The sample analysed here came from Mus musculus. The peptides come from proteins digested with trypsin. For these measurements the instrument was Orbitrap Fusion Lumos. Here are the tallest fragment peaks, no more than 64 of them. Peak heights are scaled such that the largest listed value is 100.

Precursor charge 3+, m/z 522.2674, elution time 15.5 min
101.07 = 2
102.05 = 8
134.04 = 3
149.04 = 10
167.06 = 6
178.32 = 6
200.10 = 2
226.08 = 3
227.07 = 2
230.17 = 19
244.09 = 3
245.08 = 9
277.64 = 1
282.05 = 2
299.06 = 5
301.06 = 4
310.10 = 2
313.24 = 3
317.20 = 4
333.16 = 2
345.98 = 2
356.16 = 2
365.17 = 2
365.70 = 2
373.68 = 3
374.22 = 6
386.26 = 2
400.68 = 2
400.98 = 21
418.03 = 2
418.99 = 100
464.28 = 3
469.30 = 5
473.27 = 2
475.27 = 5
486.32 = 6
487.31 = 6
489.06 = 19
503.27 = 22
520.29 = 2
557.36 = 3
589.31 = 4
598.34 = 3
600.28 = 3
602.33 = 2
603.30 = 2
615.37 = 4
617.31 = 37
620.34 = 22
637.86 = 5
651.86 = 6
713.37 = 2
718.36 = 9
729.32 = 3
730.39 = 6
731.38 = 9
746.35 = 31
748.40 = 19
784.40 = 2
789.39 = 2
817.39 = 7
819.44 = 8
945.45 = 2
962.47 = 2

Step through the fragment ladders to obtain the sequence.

At charge 3+, a precursor m/z of 522.2674 gives a neutral mass of 1563.780 Da.

y ions in order from the C-terminus, measured from water plus a proton (19.018):
y1 134.04: +115.02 = D
y3 620.34: +486.30 = a gap that could be E + K(+229.16)
y4 748.40: +128.06 = Q
y5 819.44: +71.04 = A
Taking the last y ion from MH+ leaves 745.35 = a gap of unknown composition

The b-ion series, read from the N-terminus, with a start of 1.007 (one proton):
b1 317.20: +316.19 = S with the terminal +229.16
b2 374.22: +57.02 = G
b3 503.27: +129.05 = E
b4 617.31: +114.04 = N
b5 746.35: +129.04 = E
b6 817.39: +71.04 = A
b7 945.45: +128.06 = Q
From the last b ion to the whole peptide (MH+, less water): 601.33 = a gap of unknown composition

These steps get as far as (+229.16)-SGENEAQ{486.30}D, leaving the gaps open.

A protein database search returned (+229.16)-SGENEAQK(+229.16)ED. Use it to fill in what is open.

486.30: K(+229.16)E, 486.300 by calculation
Total: 1563.778 Da calculated, 1563.780 Da from the precursor.

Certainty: 0.99
Assigned peaks: 101.07 immonium Q, 102.05 immonium E, 134.04 y1, 200.10 int. AQ, 226.08 int. EN-18, 230.17 whole tag, 244.09 int. EN, 245.08 y2-18, 317.20 b1, 365.70 y4-18^2, 374.22 b2, 469.30 int. K(+229.16)E-18, 475.27 a3, 486.32 int. QK(+229.16), 487.31 int. K(+229.16)E, 503.27 b3, 557.36 int. AQK(+229.16), 589.31 a4, 600.28 b4-17, 602.33 y3-18, 615.37 int. QK(+229.16)E, 617.31 b4, 620.34 y3, 651.86 b8^2, 718.36 a5, 729.32 b5-17, 730.39 y4-18, 731.38 y4-17, 746.35 b5, 748.40 y4, 789.39 a6, 817.39 b6, 819.44 y5, 945.45 b7